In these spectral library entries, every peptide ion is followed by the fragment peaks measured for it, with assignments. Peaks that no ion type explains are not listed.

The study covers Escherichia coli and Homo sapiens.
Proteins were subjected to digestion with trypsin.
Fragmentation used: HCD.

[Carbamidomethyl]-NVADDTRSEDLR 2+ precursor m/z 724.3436
[112.09:4] "imm R-NH3"
[144.08:6] "a1"
[158.09:4] "y1-NH3"
[172.07:3] "b1"
[175.12:23] "y1"
[243.15:13] "a2"
[271.14:8] "b2"
[271.18:4] "y2-NH3"
[288.20:100] "y2"
[438.73:11] "y7++"
[496.24:5] "y8++"
[1089.49:3] "y9-NH3"
[1160.49:45] "b10"
Confidence in the match: 90%